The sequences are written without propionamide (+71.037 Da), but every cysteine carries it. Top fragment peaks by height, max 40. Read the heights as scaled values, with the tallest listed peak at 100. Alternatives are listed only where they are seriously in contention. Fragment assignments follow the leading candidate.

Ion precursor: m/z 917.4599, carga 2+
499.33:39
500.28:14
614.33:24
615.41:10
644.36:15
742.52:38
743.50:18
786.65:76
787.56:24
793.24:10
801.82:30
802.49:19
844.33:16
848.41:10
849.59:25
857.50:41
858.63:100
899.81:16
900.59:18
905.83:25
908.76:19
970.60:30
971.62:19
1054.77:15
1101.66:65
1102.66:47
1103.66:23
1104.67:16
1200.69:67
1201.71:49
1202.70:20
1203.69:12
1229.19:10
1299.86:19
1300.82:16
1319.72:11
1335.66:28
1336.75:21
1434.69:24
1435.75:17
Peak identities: 499.33: y4; 614.33: y5; 742.52: y6; 857.50: y7; 970.60: y8; 1101.66: y9; 1200.69: y10; 1299.86: y11; 786.65: y14^2; 1335.66: b12; 908.76: prec-H2O^2; 500.28: y4 isotope; 615.41: y5 isotope; 743.50: y6 isotope; 971.62: y8 isotope; 1102.66: y9 isotope; 1201.71: y10 isotope; 1300.82: y11 isotope; 1336.75: b12 isotope
Putative IDs:
1. FDSNAVVMIDKDLNPR (prob. 99%)
PTMs: none
Chemical formula: C79H128N22O26S
Precursor error: -2.1 ppm

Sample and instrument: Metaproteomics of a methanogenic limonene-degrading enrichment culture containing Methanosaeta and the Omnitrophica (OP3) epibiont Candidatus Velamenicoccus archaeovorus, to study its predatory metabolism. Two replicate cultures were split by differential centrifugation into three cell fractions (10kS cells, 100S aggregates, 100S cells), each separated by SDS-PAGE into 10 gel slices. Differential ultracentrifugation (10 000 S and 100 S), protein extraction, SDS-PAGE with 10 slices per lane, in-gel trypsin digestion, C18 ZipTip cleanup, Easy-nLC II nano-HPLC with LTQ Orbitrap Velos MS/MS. Sample details: run type: fraction series; organism: Methanosaeta and Candidatus Velamenicoccus archaeovorus (enrichment culture); material: cells; medium: methanogenic medium with limonene as carbon source; extract: 10 000 S pellet (10kS cells); fraction: gel slice 10. Enzyme: trypsin. Instrument used: LTQ Orbitrap Velos. Fragmentation used: CID. Low-resolution MS/MS; allow 0.5 m/z on fragment masses.